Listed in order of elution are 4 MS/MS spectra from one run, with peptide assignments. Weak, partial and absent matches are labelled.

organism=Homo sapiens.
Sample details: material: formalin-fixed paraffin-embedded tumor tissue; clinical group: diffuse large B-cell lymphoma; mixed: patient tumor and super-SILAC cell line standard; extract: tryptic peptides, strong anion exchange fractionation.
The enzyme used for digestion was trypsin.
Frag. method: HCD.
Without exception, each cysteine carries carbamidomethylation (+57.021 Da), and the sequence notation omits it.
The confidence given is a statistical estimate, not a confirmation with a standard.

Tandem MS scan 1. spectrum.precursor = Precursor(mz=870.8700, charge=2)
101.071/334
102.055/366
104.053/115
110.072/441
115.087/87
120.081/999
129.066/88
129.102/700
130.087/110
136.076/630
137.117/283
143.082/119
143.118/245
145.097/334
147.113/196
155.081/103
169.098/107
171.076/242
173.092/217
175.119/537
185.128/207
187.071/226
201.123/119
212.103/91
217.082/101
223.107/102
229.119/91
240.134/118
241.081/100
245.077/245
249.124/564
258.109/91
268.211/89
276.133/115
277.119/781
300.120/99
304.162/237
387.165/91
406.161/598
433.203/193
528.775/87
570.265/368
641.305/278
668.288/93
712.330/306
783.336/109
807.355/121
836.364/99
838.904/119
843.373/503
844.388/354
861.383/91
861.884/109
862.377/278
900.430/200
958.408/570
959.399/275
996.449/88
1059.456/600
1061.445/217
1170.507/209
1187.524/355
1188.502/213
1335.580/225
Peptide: FEEFQTDMAAHEER via the M+1 peak (45%); else FEEFQ[+0.9840]TDMAAHEER (40%)
Protein match: Spectrin alpha chain, non-erythrocytic 1 (SPTAN1, Q13813); Position in protein: 191-204; Observed mass: 1739.725 Da (M+1 peak)
Peak annotations, taking the likeliest candidate: 175.12 y1 | 304.16 y2 | 433.20 y3 | 570.27 y4 | 641.31 y5 | 712.33 y6 | 843.37 y7 | 958.41 y8 | 1059.46 y9 | 1187.52 y10 | 277.12 b2 | 406.16 b3 | 249.12 a2 | 115.09 AA-28 internal | 143.08 AA internal | 217.08 TD internal | 276.13 FQ internal | 101.07 Imm-Q | 102.06 Imm-E | 104.05 Imm-M | 110.07 Imm-H | 120.08 Imm-F

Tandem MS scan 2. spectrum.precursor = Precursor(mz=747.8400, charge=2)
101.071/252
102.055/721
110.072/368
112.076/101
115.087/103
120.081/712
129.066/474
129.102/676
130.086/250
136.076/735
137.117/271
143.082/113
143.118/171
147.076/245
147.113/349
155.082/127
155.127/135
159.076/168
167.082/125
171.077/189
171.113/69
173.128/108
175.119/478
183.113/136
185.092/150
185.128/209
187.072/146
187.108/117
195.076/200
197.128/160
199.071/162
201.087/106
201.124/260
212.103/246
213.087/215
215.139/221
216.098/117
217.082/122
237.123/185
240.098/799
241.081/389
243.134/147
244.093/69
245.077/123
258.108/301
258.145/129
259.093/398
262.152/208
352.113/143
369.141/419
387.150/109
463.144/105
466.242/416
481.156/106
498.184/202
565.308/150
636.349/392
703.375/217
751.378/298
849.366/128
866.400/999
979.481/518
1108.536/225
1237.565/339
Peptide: EQEELN[+0.9840]DAVGFSR (99%)
Intensity explained: 55%; Protein match: Poly(A)-specific ribonuclease PARN (PARN, O95453); Position in protein: 260-272; Observed mass: 1493.665 Da; Order not shown by the fragments: E1-Q2, G10-F11
Peak annotations: 175.12 y1 | 262.15 y2 | 466.24 y4 | 565.31 y5 | 636.35 y6 | 751.38 y7 | 866.40 y8 | 979.48 y9 | 1108.54 y10 | 1237.57 y11 | 258.11 b2 | 387.15 b3 | 849.37 y8-17 | 240.10 b2-18 | 241.08 b2-17 | 369.14 b3-18 | 498.18 b4-18 | 102.06 a1 | 143.12 AV-28 internal | 159.08 DA-28 internal | 171.11 AV internal | 187.07 DA internal | 215.14 EL-28 internal | 243.13 EL internal | 259.09 EE internal | 101.07 Imm-Q | 120.08 Imm-F

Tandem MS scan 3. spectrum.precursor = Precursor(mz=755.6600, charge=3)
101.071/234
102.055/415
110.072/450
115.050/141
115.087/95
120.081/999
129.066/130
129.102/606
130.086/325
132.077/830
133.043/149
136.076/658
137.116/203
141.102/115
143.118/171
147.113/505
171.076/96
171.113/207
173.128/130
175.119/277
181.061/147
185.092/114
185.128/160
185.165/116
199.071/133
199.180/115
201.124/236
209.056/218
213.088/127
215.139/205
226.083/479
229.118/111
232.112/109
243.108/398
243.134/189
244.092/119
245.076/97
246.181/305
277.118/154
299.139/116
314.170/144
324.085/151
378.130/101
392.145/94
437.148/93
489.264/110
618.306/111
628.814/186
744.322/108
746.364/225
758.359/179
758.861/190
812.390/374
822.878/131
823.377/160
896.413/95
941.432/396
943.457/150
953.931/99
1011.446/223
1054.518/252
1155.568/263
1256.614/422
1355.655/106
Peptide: NQDDFECVTTLEGHENEVK via the M+1 peak (85%)
Intensity explained: 64%; Protein match: Probable cytosolic iron-sulfur protein assembly protein CIAO1 (CIAO1, O76071); Position in protein: 91-109; Observed mass: 2263.958 Da (M+1 peak); Order not shown by the fragments: N1-Q2, C7-V8, G13-H14, N16-E17
Peak annotations: 147.11 y1 | 246.18 y2 | 489.26 y4 | 618.31 y5 | 812.39 y7 | 941.43 y8 | 1054.52 y9 | 1155.57 y10 | 1256.61 y11 | 628.81 y11^2+ | 758.36 y13^2+ | 822.88 y14^2+ | 896.41 y15^2+ | 953.93 y16^2+ | 1011.45 y17^2+ | 243.11 b2 | 129.10 y1-18 | 130.09 y1-17 | 226.08 b2-17 | 173.13 VT-28 internal | 201.12 VT internal | 215.14 TL internal | 229.12 EV internal | 243.13 LE internal | 244.09 QD internal | 277.12 FE internal | 378.13 DDF internal | 392.15 DFE internal | 437.15 FEC internal | 101.07 Imm-Q | 102.06 Imm-E | 110.07 Imm-H | 120.08 Imm-F | 133.04 Imm-C(cam) | 758.86 y13^2+ 13C | 823.38 y14^2+ 13C

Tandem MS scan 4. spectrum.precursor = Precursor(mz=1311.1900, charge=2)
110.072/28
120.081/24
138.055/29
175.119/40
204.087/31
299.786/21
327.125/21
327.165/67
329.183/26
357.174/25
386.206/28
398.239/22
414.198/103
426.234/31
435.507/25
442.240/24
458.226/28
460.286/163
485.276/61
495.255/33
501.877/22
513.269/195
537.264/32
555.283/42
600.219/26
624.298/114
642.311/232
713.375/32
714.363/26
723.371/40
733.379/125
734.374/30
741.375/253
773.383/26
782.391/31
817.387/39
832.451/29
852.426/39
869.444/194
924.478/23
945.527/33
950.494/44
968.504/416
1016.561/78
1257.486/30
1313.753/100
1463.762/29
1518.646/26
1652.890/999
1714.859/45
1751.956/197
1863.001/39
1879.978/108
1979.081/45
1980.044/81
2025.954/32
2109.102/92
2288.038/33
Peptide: SPTGAVEVQVPEDPVVALVGTDATLR via the M+1 peak (90%)
Intensity explained: 77%; Protein match: CD276 antigen (CD276, Q5ZPR3); Position in protein: 242-267; Observed mass: 2620.365 Da (M+1 peak); Order not shown by the fragments: S1-A5, P11-V16, G20-D22, A23-L25
Peak annotations: 175.12 y1 | 460.29 y4 | 733.38 y7 | 832.45 y8 | 945.53 y9 | 1016.56 y10 | 1652.89 y16 | 1751.96 y17 | 1879.98 y18 | 1979.08 y19 | 414.20 b5 | 513.27 b6 | 642.31 b7 | 741.38 b8 | 869.44 b9 | 968.50 b10 | 1863.00 y18-17 | 495.26 b6-18 | 624.30 b7-18 | 723.37 b8-18 | 852.43 b9-17 | 950.49 b10-18 | 386.21 a5 | 327.17 PTGA internal | 329.18 TGAV internal | 357.17 EVQ internal | 426.23 PTGAV internal